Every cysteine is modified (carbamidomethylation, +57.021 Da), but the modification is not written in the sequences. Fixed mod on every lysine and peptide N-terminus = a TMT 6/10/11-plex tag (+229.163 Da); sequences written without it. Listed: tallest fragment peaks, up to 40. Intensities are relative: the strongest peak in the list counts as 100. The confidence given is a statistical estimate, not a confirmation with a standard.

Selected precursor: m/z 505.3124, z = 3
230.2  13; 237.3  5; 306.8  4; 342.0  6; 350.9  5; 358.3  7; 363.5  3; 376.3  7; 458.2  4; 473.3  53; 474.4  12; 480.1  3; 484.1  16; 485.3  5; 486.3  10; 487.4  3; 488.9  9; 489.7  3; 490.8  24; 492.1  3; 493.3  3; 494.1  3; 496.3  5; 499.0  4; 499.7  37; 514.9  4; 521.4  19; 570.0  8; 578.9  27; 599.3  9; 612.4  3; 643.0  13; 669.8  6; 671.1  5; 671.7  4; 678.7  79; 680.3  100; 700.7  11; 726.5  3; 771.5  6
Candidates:
  QQLTANRPK (high)
Mods: only the fixed ones
Molecular formula: C60[13C]8H118N18[15N]2O18
Monoisotopic mass: 1512.9142 Da
Matched intensity: 38%
Backbone bonds with an ion: 7 of 8
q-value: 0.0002
Protein match: Vacuolar protein sorting-associated protein 13a (PAPYR_9288, A0ABQ8UEC9)
Taxon: Paratrimastix pyriformis
Ion assignments:
350.9  b4++
376.3  y1
473.3  y2
474.4  y2 isotope
486.3  b2
487.4  b2 isotope
499.7  parent-H2O+++
514.9  y7++
521.4  b7++
570.0  b8++ or y8-H2O++
578.9  y8++
599.3  b3
612.4  y3-NH3
726.5  y4-NH3
771.5  b5

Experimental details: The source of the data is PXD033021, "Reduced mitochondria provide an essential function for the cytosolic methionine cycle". The sample was sourced from Paratrimastix pyriformis. Recorded for this sample: material: cells; tmt channels: differential centrifugation subcellular fractions (LOPIT). The proteins were cleaved with trypsin. Spectra were acquired by CID fragmentation; the instrument was Orbitrap Fusion. The fragment scans are low resolution (about ±0.5 m/z).